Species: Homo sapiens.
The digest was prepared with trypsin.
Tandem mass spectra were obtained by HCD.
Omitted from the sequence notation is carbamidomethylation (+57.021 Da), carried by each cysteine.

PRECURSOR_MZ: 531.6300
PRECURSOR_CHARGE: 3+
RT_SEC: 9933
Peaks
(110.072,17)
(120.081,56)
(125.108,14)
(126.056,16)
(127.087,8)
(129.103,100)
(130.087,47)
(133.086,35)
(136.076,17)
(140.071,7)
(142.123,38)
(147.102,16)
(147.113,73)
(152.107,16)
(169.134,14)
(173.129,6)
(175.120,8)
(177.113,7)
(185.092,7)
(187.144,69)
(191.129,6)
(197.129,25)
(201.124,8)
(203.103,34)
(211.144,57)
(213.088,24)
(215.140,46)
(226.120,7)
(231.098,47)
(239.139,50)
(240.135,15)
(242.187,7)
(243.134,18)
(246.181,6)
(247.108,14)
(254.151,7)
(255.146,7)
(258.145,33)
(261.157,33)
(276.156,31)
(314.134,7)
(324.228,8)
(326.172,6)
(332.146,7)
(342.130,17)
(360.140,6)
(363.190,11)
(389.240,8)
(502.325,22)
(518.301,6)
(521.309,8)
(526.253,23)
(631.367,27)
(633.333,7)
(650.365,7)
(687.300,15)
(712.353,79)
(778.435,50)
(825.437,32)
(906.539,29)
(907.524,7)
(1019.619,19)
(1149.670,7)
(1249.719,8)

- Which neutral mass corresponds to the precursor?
  Computed: 1591.868 Da. Method: (m/z − 1.00728) × 3.

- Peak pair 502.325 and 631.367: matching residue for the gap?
  Observed difference: 129.042. Matching residue: glutamate (E). Residue mass: 129.043.

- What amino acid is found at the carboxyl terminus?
  K, that is, lysine.

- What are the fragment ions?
  120.081 = Imm-F; 129.103 = y1-H2O; 130.087 = y1-NH3; 147.113 = y1; 187.144 = a2; 197.129 = b2-H2O; 215.140 = b2; 258.145 = y2-H2O; 276.156 = y2; 314.134 = internal TET-H2O; 326.172 = b3-H2O; 332.146 = internal TET; 342.130 = internal ETE-H2O; 360.140 = internal ETE; 389.240 = y3; 502.325 = y4; 518.301 = internal ELKF; 631.367 = y5; 650.365 = b11-H2O^2; 778.435 = y6; 906.539 = y7; 1019.619 = y8; 1249.719 = y10

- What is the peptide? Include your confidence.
  LTETELKFELLEK (prob. 99%)

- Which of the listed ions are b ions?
  b2.

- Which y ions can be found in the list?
  y1, y2, y3, y4, y5, y6, y7, y8 and y10.